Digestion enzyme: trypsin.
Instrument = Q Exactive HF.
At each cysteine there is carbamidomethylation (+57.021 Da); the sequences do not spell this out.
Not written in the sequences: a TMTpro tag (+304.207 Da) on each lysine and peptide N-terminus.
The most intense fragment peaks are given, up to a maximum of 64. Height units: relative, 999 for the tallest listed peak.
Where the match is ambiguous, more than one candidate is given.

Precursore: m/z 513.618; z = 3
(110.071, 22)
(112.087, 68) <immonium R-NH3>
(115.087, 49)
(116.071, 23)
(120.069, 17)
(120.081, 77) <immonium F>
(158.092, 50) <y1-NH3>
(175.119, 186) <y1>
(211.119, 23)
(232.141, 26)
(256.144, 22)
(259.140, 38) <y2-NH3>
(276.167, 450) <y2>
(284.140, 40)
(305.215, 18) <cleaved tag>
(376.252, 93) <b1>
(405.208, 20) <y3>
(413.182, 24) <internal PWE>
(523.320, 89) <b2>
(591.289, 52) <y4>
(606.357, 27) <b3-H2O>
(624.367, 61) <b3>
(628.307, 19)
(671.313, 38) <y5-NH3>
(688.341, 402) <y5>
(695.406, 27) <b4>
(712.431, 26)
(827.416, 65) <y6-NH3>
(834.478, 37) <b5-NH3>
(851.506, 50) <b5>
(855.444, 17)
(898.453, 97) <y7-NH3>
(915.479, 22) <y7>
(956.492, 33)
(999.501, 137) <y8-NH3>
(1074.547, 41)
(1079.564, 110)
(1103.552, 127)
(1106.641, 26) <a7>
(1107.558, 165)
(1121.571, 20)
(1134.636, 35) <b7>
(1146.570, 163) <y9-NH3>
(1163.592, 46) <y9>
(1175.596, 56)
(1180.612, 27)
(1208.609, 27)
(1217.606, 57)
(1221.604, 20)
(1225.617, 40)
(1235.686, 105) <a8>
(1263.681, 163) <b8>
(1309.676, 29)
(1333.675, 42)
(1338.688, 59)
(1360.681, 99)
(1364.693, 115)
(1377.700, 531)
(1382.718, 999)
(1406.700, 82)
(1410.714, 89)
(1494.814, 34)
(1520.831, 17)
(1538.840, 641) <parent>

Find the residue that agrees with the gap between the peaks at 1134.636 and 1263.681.
The step is 129.045; glutamate (E) has residue mass 129.043 and matches it.

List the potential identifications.
AFTARPWETR
Posterior probability: 0.99

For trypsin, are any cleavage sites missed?
Missed sites: 0.

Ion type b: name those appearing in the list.
b1, b2, b3, b4, b5, b7 and b8.

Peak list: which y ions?
y1, y2, y3, y4, y5, y7 and y9.